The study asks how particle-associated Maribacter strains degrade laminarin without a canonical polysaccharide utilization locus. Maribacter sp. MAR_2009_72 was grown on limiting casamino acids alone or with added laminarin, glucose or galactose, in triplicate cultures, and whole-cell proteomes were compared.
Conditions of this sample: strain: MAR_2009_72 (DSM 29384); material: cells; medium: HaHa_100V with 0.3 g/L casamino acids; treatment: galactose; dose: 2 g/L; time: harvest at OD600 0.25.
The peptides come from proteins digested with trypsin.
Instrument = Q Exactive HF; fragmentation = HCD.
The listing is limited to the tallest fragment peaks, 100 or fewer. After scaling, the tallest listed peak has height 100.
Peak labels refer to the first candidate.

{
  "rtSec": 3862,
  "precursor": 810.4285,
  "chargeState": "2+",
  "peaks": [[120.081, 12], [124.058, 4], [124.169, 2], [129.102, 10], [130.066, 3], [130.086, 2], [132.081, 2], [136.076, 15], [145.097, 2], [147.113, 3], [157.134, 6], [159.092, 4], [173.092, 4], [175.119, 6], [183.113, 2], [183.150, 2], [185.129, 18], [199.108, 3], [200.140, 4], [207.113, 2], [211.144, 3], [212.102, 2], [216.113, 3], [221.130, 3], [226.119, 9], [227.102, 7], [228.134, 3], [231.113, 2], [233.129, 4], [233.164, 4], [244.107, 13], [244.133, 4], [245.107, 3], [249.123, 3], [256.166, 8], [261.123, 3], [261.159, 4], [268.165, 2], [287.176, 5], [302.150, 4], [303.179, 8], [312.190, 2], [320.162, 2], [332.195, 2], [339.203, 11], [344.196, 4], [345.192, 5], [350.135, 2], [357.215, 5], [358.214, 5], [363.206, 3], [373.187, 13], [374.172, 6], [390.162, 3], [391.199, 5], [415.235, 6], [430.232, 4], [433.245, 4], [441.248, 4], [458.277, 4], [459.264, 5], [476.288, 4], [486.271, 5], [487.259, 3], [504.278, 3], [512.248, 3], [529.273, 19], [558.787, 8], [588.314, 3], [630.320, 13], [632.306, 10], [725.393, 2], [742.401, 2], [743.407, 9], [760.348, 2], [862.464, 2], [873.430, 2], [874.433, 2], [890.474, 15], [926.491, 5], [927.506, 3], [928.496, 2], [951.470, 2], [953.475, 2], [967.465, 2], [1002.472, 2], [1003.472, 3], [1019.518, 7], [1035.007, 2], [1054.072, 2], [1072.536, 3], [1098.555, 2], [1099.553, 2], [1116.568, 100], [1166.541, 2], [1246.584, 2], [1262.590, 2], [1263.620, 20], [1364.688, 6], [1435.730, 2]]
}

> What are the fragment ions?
[(175.12, "y1"), (303.18, "y2"), (529.27, "y4"), (630.32, "y5"), (743.41, "y6"), (890.47, "y7"), (1019.52, "y8"), (1116.57, "y9"), (558.79, "y9^2"), (1364.69, "y11"), (1435.73, "y12"), (185.13, "b2"), (256.17, "b3"), (357.22, "b4"), (504.28, "b5"), (512.25, "y4-17"), (725.39, "y6-18"), (1098.56, "y9-18"), (1099.55, "y9-17"), (339.20, "b4-18"), (486.27, "b5-18"), (157.13, "a2"), (476.29, "a5"), (145.10, "internal AT-28"), (173.09, "internal AT"), (199.11, "internal TP"), (221.13, "internal TF-28"), (227.10, "internal PE"), (231.11, "internal TF-18"), (233.16, "internal FL-28"), (249.12, "internal TF"), (261.16, "internal FL"), (302.15, "internal ATF-18"), (312.19, "internal LTP"), (320.16, "internal ATF"), (374.17, "internal FPE"), (391.20, "internal AATF"), (487.26, "internal PEFL"), (120.08, "imm F")]

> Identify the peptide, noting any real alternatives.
{"IAATFPEFLTPEQR": "confident"}

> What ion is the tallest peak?
The ion y9 gives the peak at m/z 1116.568; it corresponds to the last 9 residues (PEFLTPEQR), charge 1+.